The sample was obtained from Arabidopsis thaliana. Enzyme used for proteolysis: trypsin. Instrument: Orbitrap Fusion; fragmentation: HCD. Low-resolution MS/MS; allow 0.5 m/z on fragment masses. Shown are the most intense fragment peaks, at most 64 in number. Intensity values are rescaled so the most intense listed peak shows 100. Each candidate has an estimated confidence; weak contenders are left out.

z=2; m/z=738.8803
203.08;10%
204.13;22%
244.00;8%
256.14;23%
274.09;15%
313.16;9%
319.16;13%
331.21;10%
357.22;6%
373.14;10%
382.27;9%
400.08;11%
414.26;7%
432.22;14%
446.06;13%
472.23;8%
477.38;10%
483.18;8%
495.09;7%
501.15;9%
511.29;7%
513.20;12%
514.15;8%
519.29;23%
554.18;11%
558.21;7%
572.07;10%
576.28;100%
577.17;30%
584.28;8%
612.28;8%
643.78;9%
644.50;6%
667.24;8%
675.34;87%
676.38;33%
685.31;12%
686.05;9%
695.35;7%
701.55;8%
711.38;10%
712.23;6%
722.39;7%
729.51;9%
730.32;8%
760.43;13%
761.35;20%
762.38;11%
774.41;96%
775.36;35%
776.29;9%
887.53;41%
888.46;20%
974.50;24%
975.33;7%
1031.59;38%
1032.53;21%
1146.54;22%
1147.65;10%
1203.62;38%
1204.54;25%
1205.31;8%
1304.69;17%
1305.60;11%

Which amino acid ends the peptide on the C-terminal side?
It is lysine (K).

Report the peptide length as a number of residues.
Peptide length = 16 residues.

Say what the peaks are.
576.28 = y6 | 774.41 = y8 | 675.34 = y7 | 887.53 = y9 | 1031.59 = y11 | 1203.62 = y13 | 775.36 = y8 isotope | 676.38 = y7 isotope | 577.17 = y6 isotope | 1204.54 = y13 isotope | 974.50 = y10 | 256.14 = b3-H2O | 519.29 = y5 | 1146.54 = y12 | 204.13 = y2 | 1032.53 = y11 isotope | 888.46 = y9 isotope | 1304.69 = y14 | 274.09 = b3 | 432.22 = y4 | 446.06 = b5 | 319.16 = y3 | 685.31 = b8-H2O | 1305.60 = y14 isotope | 1147.65 = y12 isotope | 331.21 = b4 | 313.16 = b4-H2O | 501.15 = y5-H2O | 558.21 = y6-H2O | 414.26 = y4-H2O | 975.33 = y10 isotope

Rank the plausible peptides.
{"ATTGDGSIVVGSLDGK": "99%"}

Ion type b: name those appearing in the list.
b3, b4 and b5.